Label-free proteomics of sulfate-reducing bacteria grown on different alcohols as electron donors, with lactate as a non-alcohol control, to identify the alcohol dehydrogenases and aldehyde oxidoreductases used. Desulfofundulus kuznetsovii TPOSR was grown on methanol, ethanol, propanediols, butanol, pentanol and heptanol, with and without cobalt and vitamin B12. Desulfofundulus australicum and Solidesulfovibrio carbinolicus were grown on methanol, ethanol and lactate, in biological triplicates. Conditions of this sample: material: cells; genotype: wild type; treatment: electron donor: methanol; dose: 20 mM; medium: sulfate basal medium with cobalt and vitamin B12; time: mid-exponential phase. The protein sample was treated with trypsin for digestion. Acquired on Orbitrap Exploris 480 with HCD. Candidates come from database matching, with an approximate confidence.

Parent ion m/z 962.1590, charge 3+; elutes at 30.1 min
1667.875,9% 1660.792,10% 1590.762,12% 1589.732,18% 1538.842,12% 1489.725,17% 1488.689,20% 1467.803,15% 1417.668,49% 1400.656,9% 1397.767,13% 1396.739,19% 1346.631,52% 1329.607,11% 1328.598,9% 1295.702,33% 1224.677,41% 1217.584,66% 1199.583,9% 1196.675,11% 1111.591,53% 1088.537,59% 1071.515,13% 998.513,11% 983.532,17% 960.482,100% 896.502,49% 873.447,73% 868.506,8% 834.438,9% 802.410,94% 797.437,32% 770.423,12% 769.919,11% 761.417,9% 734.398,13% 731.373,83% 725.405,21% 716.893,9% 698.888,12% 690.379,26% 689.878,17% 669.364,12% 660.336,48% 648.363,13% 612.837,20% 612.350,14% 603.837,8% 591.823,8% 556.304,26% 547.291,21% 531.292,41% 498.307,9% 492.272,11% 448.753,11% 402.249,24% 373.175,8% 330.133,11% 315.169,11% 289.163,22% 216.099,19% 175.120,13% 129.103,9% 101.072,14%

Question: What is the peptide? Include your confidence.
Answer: IREVNGQVSQIATAAEQ[Deamidated]QSAAAEEINR
Certainty: high, 98%

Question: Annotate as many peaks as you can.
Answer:
y1	175.120
y2	289.163
y3	402.249
y4	531.292
y5	660.336
y6	731.373
y7	802.410
y8	873.447
y9	960.482
y10	1088.537
y11	1217.584
y12	1346.631
y13	1417.668
y14	1488.689
y15	1589.732
y16	1660.792
b4	498.307
b5	612.350
b6	669.364
b7	797.437
b8	896.502
b8^2+	448.753
b9	983.532
b9^2+	492.272
b10	1111.591
b10^2+	556.304
b11	1224.677
b11^2+	612.837
b12	1295.702
b12^2+	648.363
b13^2+	698.888
b14	1467.803
b14^2+	734.398
b15	1538.842
b15^2+	769.919
b16	1667.875
b16^2+	834.438
y10-17	1071.515
y11-18	1199.583
y12-18	1328.598
y12-17	1329.607
y13-17	1400.656
b10-18^2+	547.291
b11-18^2+	603.837
b13-18^2+	689.878
b13-17^2+	690.379
b14-18^2+	725.405
b15-17^2+	761.417
a8	868.506
a11	1196.675
internal SQ	216.099
internal QVS	315.169
internal AEQ[Deamidated]	330.133
internal TAAE	373.175
Q immonium	101.072
b15^2+ 13C	770.423

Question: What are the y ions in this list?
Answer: y1, y2, y3, y4, y5, y6, y7, y8, y9, y10, y11, y12, y13, y14, y15 and y16.

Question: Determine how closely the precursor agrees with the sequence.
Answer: The calculated value is m/z 962.1514, and the resulting error is +7.9 ppm.